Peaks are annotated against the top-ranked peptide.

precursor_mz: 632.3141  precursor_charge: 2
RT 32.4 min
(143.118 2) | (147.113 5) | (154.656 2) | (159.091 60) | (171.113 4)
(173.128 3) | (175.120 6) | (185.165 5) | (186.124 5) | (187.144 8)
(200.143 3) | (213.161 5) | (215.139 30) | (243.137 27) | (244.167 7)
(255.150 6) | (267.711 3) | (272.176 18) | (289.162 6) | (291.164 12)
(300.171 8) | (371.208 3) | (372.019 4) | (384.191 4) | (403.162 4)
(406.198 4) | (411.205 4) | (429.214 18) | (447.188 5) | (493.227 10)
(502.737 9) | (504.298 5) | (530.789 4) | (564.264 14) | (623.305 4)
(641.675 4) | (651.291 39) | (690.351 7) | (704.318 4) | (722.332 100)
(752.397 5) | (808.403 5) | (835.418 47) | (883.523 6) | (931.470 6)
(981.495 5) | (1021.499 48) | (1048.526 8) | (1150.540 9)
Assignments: {"y1": 147.113, "y3": 291.164, "y4": 406.198, "y5": 493.227, "y6": 564.264, "y7": 651.291, "y8": 722.332, "y9": 835.418, "y10": 1021.499, "y11": 1150.540, "b2": 243.137, "b3": 429.214, "y8-H2O": 704.318, "y10-NH3^2+": 502.737, "b3-H2O": 411.205, "a2": 215.139, "precursor-H2O^2+": 623.305, "WL-CO internal": 272.176, "WL internal": 300.171, "WLA internal": 371.208, "imm(W)": 159.091}
Proposed peptide: LEWLASASDGSK (very strong, 99%)
PTMs: none
Chemical formula: C55H86N14O20
Explained intensity: 78%
Termini: one end was not made by the enzyme

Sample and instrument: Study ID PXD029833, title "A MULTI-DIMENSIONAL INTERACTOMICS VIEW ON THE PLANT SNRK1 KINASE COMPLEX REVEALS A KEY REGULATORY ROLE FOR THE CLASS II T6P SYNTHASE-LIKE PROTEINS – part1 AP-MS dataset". Organism(s): Arabidopsis thaliana. enzyme=trypsin.